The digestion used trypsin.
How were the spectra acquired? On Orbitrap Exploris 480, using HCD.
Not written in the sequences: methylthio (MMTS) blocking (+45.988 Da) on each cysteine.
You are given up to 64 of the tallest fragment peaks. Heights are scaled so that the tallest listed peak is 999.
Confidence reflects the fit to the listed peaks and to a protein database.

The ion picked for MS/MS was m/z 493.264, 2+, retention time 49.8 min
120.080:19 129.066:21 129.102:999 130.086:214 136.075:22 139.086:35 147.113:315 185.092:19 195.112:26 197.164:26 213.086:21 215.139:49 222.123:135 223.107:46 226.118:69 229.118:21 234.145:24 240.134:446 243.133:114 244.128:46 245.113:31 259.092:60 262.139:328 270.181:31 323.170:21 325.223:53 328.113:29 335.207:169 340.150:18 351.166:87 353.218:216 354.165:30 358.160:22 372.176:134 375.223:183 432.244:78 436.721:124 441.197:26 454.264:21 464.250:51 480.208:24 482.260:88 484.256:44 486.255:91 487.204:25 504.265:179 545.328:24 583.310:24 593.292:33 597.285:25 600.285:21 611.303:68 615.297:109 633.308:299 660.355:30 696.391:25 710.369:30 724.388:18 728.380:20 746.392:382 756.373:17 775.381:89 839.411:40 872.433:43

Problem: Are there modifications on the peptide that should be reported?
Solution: Yes. To report: cyclisation to pyroglutamate on the N-terminus.

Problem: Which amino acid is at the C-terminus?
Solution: K, lysine.

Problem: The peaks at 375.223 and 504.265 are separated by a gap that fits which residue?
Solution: Peak-to-peak difference 129.042; matches glutamate (E), residue mass 129.043.

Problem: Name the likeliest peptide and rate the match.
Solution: [Gln->pyro-Glu]-QKLEELDK
Estimated probability: 99%

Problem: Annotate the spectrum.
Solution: 129.102 = y1-H2O; 130.086 = y1-NH3; 147.113 = y1; 215.139 = int. LE-CO; 222.123 = b2-H2O; 223.107 = b2-NH3; 229.118 = int. LD; 240.134 = b2; 243.133 = int. LE; 244.128 = y2-H2O; 245.113 = y2-NH3; 259.092 = int. EE; 262.139 = y2; 325.223 = a3; 335.207 = b3-H2O; 340.150 = int. ELD-H2O; 353.218 = b3; 354.165 = int. LEE-H2O; 358.160 = int. ELD; 372.176 = int. LEE; 375.223 = y3; 454.264 = a4; 464.250 = b4-H2O; 482.260 = b4; 484.256 = precursor-H2O²⁺; 486.255 = y4-H2O; 487.204 = int. EELD; 504.265 = y4; 583.310 = a5; 593.292 = b5-H2O; 611.303 = b5; 615.297 = y5-H2O; 633.308 = y5; 696.391 = a6; 724.388 = b6; 728.380 = y6-H2O; 746.392 = y6; 839.411 = b7
Likely interfering peptide: LPDDLPTSK (2+), giving 234.145 = y2; 432.244 = y4; 441.197 = b4; 545.328 = y5; 660.355 = y6; 775.381 = y7; 872.433 = y8